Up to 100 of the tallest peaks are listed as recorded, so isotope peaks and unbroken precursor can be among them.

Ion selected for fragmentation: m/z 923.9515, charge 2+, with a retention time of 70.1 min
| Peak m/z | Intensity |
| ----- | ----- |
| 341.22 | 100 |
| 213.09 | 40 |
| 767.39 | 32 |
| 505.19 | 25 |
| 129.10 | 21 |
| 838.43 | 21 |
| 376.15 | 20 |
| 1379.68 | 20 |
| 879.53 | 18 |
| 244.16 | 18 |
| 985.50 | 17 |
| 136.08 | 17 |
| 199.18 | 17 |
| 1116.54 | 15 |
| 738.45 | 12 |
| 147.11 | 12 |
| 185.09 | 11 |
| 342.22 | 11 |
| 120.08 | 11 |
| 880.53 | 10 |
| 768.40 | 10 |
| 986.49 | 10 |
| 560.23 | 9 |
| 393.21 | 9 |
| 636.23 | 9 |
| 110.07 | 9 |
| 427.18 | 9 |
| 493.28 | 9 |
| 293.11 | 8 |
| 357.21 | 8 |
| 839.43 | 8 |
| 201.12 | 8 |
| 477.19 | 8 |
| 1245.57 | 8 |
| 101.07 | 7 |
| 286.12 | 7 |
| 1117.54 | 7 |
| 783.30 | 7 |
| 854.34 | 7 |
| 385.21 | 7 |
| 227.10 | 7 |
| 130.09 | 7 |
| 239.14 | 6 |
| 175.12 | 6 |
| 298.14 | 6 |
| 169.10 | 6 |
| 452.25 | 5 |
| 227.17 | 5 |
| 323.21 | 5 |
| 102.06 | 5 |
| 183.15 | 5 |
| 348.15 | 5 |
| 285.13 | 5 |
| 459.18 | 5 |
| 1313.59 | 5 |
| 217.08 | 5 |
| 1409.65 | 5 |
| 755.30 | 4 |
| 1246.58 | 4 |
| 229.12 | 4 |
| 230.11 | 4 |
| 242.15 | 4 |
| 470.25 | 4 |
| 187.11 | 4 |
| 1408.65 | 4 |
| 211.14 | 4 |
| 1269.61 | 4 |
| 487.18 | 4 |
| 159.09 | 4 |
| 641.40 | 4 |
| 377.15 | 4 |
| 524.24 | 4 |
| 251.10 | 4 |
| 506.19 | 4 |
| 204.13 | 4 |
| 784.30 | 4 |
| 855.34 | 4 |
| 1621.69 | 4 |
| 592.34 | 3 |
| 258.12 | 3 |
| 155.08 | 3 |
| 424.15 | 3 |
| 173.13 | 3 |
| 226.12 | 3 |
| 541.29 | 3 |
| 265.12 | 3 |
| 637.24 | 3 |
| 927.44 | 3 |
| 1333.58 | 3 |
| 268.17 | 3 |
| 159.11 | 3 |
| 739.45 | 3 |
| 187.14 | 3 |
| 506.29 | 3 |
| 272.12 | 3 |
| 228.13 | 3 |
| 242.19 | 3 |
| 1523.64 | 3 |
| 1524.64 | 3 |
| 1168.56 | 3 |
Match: LLPDYEMFAPEAEPPK, probability 99%
Calculated monoisotopic mass: 1845.8859 Da
Precursor mass error: +1.4 ppm
Species: Drosophila melanogaster
Residues the ladder does not order: P10-E11
Labelled peaks: y1 = 147.11; y2 = 244.16; y3 = 341.22; y4 = 470.25; y5 = 541.29; y7 = 767.39; y8 = 838.43; y9 = 985.50; y10 = 1116.54; y11 = 1245.57; y12 = 1408.65; y13 = 1523.64; b2 = 227.17; y1-H2O = 129.10; y1-NH3 = 130.09; y3-H2O = 323.21; y4-H2O = 452.25; a2 = 199.18; int APE = 298.14; int PDY = 376.15; int YEM = 424.15; int PEAE = 427.18; int PDYE = 505.19; int PEAEP = 524.24; int PDYEM = 636.23; int PDYEMF = 783.30; imm(E) = 102.06; imm(F) = 120.08; imm(Y) = 136.08; y3 iso1 = 342.22; int PDY iso1 = 377.15; int PDYE iso1 = 506.19; int PDYEM iso1 = 637.24; y7 iso1 = 768.40; int PDYEMF iso1 = 784.30; y8 iso1 = 839.43; y9 iso1 = 986.49; y10 iso1 = 1117.54; y11 iso1 = 1246.58; y12 iso1 = 1409.65; y13 iso1 = 1524.64

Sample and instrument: The sample derives from Drosophila melanogaster. The peptides come from proteins digested with trypsin. Precursors were fragmented using HCD; instrument: Q Exactive.